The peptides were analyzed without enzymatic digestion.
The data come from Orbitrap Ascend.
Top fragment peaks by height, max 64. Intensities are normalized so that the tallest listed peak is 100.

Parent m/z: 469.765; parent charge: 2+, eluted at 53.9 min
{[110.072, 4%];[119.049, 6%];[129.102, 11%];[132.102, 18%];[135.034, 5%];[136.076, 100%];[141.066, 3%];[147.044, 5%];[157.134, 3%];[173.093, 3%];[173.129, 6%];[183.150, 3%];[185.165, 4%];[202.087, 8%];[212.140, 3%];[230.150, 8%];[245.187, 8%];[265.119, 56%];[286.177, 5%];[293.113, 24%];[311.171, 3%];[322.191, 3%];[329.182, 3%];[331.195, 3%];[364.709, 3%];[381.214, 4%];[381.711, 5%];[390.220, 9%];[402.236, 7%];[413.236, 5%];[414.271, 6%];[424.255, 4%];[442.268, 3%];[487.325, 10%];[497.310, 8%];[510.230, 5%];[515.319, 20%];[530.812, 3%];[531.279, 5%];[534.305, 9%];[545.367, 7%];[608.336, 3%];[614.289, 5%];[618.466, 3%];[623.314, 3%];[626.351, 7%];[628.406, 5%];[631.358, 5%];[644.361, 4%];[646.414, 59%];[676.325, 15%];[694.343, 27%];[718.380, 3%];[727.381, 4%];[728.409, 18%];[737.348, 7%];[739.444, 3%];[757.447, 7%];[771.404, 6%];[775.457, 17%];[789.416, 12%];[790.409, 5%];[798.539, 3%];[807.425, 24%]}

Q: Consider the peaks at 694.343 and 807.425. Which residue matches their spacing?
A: Here the gap is 113.082, a match for leucine or isoleucine (L/I) with its residue mass of 113.084.

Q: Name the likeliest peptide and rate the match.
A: {"YETKTALL": 0.99}

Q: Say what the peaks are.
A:
* 132.102 = y1
* 245.187 = y2
* 545.367 = y5
* 646.414 = y6
* 775.457 = y7
* 293.113 = b2
* 694.343 = b6
* 807.425 = b7
* 628.406 = y6-H2O
* 757.447 = y7-H2O
* 676.325 = b6-H2O
* 789.416 = b7-H2O
* 265.119 = a2
* 173.093 = internal TA
* 212.140 = internal TK-H2O
* 230.150 = internal TK
* 286.177 = internal TAL
* 331.195 = internal TKT
* 402.236 = internal TKTA
* 414.271 = internal KTAL
* 136.076 = imm(Y)

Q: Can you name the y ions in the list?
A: y1, y2, y5, y6 and y7.

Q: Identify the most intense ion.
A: The identity of the m/z 136.076 peak is imm(Y): the immonium ion of tyrosine.

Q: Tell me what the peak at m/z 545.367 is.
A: Ion y5 is the peak at m/z 545.367: the last 5 residues (KTALL), charge 1+.

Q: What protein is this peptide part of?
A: SUN domain-containing protein 2 (SUN2, Q9UH99), residues 567 to 574.